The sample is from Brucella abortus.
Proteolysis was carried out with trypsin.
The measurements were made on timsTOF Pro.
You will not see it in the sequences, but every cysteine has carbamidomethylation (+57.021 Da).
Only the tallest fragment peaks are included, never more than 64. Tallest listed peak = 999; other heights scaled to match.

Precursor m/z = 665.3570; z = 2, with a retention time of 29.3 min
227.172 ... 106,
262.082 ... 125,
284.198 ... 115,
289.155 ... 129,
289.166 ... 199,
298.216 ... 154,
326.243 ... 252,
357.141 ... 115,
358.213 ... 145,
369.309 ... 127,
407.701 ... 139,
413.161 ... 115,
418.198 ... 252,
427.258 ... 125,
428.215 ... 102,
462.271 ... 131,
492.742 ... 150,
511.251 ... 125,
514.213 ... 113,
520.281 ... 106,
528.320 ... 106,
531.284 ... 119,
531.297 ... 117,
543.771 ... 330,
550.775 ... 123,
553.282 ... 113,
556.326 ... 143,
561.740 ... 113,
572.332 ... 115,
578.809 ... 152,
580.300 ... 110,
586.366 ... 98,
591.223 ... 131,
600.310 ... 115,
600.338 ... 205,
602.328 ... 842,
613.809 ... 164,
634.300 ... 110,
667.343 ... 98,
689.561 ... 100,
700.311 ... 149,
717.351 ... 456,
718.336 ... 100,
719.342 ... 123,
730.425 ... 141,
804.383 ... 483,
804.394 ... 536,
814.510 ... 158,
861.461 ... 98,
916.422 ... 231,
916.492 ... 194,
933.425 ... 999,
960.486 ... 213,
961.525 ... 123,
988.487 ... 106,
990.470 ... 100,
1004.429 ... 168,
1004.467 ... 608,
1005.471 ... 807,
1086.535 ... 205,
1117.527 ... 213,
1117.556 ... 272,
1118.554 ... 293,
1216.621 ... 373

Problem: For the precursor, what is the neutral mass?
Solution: (m/z − 1.00728) × 2 = 1328.699 Da.

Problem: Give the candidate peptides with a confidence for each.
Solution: VLLAESDALENR
Reliability: 0.99

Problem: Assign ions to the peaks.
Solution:
933.43,y_8
602.33,y_5
1004.47,y_9
804.38,y_7
717.35,y_6
1118.55,y_10 isotope
1117.56,y_10
326.24,b_3
418.20,y_3
289.17,y_2
550.78,y_10-NH3++
531.28,y_4
428.22,internal ALEN

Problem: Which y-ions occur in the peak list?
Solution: y2, y3, y4, y5, y6, y7, y8, y9 and y10.

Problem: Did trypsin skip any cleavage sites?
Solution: None were missed.